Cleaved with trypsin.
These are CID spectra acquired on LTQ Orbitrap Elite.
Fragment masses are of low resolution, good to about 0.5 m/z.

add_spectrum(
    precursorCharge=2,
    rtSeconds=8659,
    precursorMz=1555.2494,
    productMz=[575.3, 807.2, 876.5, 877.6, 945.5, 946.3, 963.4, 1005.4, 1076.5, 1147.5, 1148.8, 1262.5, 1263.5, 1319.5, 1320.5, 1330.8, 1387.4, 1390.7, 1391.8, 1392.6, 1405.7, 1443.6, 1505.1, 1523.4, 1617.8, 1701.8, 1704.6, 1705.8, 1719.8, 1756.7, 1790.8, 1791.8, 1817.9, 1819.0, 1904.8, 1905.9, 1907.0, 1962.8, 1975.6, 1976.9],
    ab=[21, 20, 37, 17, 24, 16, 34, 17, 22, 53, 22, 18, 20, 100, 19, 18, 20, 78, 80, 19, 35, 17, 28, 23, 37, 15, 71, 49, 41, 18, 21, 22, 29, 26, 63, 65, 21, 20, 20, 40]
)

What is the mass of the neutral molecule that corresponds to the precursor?
3108.484 Da = 2 × (m/z − 1.00728).

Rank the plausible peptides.
TQFM(ox)GPEGVGNASLSNIAGDAAEGMLVTMPK
Match probability: 99%

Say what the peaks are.
575.3 = y5, 807.2 = b7, 876.5 = y8, 877.6 = y8 M+1, 945.5 = b9-18, 963.4 = b9, 1005.4 = y9, 1076.5 = y10, 1147.5 = y11, 1262.5 = y12, 1319.5 = y13, 1320.5 = y13 M+1, 1390.7 = y14, 1391.8 = y14 M+1, 1405.7 = b14, 1505.1 = y30^2+, 1617.8 = y16, 1701.8 = b17-18, 1704.6 = y17, 1705.8 = y17 M+1, 1719.8 = b17, 1790.8 = b18, 1791.8 = b18 M+1, 1817.9 = y18, 1819.0 = y18 M+1, 1904.8 = y19, 1905.9 = y19 M+1, 1962.8 = b20

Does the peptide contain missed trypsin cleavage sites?
None present.

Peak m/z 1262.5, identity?
m/z: 1262.5 | Ion: y12 | Description: the last 12 residues (DAAEGMLVTMPK), charge 1+

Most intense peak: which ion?
m/z: 1319.5 | Ion: y13 | Description: the last 13 residues (GDAAEGMLVTMPK), charge 1+